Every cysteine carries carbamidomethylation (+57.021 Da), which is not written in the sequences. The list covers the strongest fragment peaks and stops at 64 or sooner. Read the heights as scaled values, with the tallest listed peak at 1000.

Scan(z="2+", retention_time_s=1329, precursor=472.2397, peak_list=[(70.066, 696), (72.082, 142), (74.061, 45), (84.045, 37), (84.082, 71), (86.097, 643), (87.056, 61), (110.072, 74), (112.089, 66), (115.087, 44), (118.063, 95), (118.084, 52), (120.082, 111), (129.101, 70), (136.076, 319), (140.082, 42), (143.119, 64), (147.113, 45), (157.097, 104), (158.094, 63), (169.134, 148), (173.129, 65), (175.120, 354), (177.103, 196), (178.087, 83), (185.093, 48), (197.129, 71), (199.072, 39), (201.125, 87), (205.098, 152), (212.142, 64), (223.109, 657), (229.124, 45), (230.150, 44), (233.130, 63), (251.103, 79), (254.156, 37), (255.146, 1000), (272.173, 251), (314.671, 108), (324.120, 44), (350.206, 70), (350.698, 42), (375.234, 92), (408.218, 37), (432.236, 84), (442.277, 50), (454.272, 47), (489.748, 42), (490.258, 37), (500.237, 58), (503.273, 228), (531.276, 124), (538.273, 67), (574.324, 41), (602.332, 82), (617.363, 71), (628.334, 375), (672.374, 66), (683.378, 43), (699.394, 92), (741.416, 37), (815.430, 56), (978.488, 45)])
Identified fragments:
P immonium	70.066
V immonium	72.082
E-18 immonium	84.045
R-17 immonium	112.089
y1-17	158.094
y1	175.120
b3-18	324.120
y6^2	350.206
y3	432.236
y4	503.273
y6	699.394
Peptide call: EDPVAWAR, probability 0.99
Calculated mass: 942.4559 Da; Share of listed intensity explained: 22%; Species: Homo sapiens; Order not fixed by the main ion series: E1-D2, P3-V4, W6-A7

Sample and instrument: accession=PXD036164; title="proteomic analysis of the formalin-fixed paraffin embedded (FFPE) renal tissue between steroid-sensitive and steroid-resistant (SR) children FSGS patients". The sample is from Homo sapiens. Conditions of this sample: material: kidney biopsy, formalin-fixed paraffin-embedded; clinical group: focal segmental glomerulosclerosis (children). The proteins were cleaved with trypsin. These are HCD spectra acquired on Q Exactive HF.